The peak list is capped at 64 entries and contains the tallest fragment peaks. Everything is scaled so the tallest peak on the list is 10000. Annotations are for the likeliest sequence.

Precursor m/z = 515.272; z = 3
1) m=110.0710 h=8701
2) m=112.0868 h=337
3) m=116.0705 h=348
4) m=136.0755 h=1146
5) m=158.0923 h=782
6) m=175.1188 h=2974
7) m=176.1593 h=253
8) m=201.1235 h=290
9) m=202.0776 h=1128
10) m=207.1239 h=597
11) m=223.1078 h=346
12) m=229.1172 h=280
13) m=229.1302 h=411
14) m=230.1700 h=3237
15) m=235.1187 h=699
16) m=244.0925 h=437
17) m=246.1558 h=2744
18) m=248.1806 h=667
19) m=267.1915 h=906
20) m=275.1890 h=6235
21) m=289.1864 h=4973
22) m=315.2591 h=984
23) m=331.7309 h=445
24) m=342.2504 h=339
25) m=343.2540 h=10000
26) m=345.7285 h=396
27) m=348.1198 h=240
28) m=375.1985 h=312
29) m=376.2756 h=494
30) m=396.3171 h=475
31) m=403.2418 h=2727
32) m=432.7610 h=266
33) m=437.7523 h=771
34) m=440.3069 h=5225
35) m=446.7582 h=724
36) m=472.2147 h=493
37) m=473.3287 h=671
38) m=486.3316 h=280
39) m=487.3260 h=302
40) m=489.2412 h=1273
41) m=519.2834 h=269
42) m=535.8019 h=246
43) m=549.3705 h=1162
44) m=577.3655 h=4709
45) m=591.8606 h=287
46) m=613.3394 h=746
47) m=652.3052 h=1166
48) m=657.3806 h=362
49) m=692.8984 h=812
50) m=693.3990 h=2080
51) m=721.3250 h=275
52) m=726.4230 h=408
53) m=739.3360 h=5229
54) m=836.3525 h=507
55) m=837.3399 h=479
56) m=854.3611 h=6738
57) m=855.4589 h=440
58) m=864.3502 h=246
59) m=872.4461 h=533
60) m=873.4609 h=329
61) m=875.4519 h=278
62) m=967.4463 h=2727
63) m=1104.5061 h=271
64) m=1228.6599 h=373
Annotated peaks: 343.2540 b1, 110.0710 immonium H, 854.3611 y7, 739.3360 y6, 440.3069 b2, 289.1864 b3(2+), 577.3655 b3, 230.1700 cleaved tag, 175.1188 y1, 246.1558 y2, 403.2418 b5(2+), 967.4463 y8, 489.2412 y4, 652.3052 y5, 549.3705 a3, 136.0755 immonium Y, 315.2591 a1, 158.0923 y1-NH3, 437.7523 b6-H2O(2+), 446.7582 b6(2+), 235.1187 int(PH), 207.1239 int(PH-CO), 836.3525 y7-H2O, 472.2147 y4-NH3, 837.3399 y7-NH3, 244.0925 int(NE), 229.1302 y2-NH3, 345.7285 b4(2+), 112.0868 immonium R-NH3, 375.1985 y3, 201.1235 int(LD-CO), 229.1172 int(LD), 721.3250 y6-H2O, 1104.5061 y9, 519.2834 b7-H2O(2+)
ID: [TMT6plex]-LPHLDSYNEAR
Probability correct: 99%
Formula: C65[13C]4H107N18[15N]O21
Explained intensity: 78%
Cleavages seen: 10 of 10
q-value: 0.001
Residues whose order the peaks leave open: none

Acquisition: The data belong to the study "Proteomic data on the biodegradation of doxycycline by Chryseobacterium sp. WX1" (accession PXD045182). Species sampled: Chryseobacterium sp. P567. Sample details: strain: WX1; material: cells; time: 24 h; medium: doxycycline degradation medium. The peptides come from proteins digested with trypsin. Data were collected with HCD fragmentation on Orbitrap Exploris 480.